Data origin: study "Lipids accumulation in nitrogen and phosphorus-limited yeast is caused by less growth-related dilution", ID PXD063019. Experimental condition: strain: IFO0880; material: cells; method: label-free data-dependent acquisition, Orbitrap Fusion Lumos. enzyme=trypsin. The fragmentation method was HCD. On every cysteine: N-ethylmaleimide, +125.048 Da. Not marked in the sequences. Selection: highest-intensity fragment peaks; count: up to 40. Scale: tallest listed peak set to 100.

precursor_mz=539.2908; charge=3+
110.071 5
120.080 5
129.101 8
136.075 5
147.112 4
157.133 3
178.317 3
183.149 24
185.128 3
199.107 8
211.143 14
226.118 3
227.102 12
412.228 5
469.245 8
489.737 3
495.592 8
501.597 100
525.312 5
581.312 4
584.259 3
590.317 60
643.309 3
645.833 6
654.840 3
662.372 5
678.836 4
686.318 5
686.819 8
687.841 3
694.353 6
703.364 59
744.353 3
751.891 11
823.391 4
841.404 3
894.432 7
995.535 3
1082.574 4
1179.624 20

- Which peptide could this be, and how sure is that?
  LPPEPSGYLHIGHAK (prob. 99%)

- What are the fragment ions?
  immonium H = 110.071 | y1-H2O = 129.101 | immonium Y = 136.075 | y1 = 147.112 | a2 = 183.149 | int PE-CO = 199.107 | b2 = 211.143 | int PE = 227.102 | y4 = 412.228 | y13+++ = 469.245 | y14+++ = 501.597 | y5 = 525.312 | y11-H2O++ = 581.312 | y11++ = 590.317 | y12-H2O++ = 645.833 | y12++ = 654.840 | y6 = 662.372 | y13-H2O++ = 694.353 | y13++ = 703.364 | y14++ = 751.891 | b8-H2O = 823.391 | b8 = 841.404 | y9 = 995.535 | y10 = 1082.574 | y11 = 1179.624